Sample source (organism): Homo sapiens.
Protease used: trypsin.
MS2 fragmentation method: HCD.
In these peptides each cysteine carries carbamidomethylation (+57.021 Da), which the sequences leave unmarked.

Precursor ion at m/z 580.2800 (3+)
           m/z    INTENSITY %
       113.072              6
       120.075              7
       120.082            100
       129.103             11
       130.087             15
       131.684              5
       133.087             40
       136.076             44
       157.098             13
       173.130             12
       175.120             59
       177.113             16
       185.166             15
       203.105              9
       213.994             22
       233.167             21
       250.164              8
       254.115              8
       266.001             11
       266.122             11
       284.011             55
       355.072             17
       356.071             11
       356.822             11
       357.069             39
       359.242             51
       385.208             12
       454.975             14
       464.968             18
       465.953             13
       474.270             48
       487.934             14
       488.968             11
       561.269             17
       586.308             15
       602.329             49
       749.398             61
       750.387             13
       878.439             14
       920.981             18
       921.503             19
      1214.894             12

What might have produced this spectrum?
TTSISAGNEEFQDAIR (99%)

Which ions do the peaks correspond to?
  120.082 imm(F)
  175.120 y1
  203.105 b2
  359.242 y3
  385.208 b4-18
  474.270 y4
  561.269 y9^2+
  602.329 y5
  749.398 y6
  878.439 y7

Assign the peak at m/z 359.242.
m/z 359.242, ion y3, the last 3 residues (AIR), charge 1+.